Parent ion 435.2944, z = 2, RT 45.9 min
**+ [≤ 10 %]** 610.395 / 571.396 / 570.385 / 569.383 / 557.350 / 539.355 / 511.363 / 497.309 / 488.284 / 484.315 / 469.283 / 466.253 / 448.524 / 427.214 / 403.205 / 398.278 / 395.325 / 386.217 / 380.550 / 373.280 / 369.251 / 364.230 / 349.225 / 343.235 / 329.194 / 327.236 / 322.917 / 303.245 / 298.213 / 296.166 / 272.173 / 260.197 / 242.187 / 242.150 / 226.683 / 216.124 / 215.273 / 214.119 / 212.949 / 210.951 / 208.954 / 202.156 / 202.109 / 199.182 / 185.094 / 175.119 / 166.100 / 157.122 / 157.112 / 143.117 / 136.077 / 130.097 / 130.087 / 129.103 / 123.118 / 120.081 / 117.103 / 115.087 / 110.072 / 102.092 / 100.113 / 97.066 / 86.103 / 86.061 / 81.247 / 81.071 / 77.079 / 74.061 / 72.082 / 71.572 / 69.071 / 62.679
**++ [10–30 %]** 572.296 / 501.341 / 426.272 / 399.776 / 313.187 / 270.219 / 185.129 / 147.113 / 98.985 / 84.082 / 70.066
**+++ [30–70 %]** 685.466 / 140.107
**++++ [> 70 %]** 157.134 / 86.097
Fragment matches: 147.113: y1 | 260.197: y2 | 373.280: y3 | 685.466: y6 | 343.235: y6 2+ | 242.150: b2 | 313.187: b3 | 497.309: b4 | 610.395: b5 | 129.103: y1-H2O | 130.087: y1-NH3 | 242.187: y2-H2O | 157.134: a1 | 270.219: internal K(prop)I-CO | 298.213: internal K(prop)I | 369.251: internal AK(prop)I | 426.272: internal GAK(prop)I | 84.082: imm(K-NH3) | 86.097: imm(L/I)
Assignment: K(prop)GAK(prop)IIK - 75% / (prop)-KGAK(prop)IIK - 15%
Protein match: Large ribosomal subunit protein uL22m (MRPL22, Q9NWU5) | Residues: 106-112 | Protein's organism: Homo sapiens | Neutral mass: 868.574 Da

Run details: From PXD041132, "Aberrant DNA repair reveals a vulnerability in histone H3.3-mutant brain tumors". Species sampled: Homo sapiens. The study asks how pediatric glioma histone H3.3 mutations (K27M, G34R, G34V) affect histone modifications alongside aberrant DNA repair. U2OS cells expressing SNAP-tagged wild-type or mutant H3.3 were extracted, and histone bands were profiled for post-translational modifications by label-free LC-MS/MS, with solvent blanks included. The sample: strain: U2OS; material: cells (histone gel bands from total extract). The digesting enzyme was trypsin. Mass spectrometer Q Exactive HF, fragmentation HCD.